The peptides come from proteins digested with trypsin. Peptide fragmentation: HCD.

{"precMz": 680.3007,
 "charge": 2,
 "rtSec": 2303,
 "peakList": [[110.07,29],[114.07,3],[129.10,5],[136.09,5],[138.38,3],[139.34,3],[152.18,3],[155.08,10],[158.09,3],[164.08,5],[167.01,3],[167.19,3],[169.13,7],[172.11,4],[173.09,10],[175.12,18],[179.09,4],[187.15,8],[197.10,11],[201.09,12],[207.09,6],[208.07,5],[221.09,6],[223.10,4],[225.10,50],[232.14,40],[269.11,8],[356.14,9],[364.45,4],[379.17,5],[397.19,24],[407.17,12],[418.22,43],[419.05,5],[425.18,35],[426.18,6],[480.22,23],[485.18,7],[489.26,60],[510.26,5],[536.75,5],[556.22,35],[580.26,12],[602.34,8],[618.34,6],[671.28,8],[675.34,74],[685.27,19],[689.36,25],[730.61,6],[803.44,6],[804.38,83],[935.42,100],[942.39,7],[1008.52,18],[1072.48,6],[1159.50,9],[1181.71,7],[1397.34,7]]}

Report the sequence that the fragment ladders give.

The precursor sits at m/z 680.3007 with charge 2+, so the neutral mass is 1358.587 Da.

y ladder (C-terminus first), start = water + proton (19.018):
y1 175.12: +156.10 = R
y2 232.14: +57.02 = G
y3 418.22: +186.08 = W
y4 489.26: +71.04 = A
y5 675.34: +186.08 = W
y6 804.38: +129.04 = tentatively E
y7 935.42: +131.04 = M
y8 1072.48: +137.06 = H
What is left from the last y ion to MH+: 287.11 = a gap that may be T + W (this step gives no order)

Start at 1.007 (a proton) and follow the b series from the N-terminus:
b2 201.09: +200.08 = a gap that may be A + E (this step gives no order)
b4 425.18: +224.09 = a gap that may be H + S (this step gives no order)
b5 556.22: +131.04 = M

Joining the ladders at b 201.09 and y 1072.48: 87.03 = S

That gives {200.08}SHM{129.04}WAWGR; these steps do not settle the rest.

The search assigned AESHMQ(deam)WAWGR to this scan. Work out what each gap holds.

Gap 200.08 -> AE (200.080)
Gap 129.04 -> Q(deam) (129.043)
The peptide's calculated mass is 1358.583 Da.

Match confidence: almost certain
Annotation: 175.12 y(1), 232.14 y(2), 418.22 y(3), 489.26 y(4), 675.34 y(5), 804.38 y(6), 935.42 y(7), 1072.48 y(8), 580.26 y(9)(2+), 201.09 b(2), 425.18 b(4), 556.22 b(5), 158.09 y(1)-17, 407.17 b(4)-18, 173.09 a(2), 397.19 a(4), 197.10 int(SH-28), 207.09 int(SH-18), 225.10 int(SH), 269.11 int(HM), 356.14 int(SHM), 485.18 int(ESHM), 110.07 imm(H)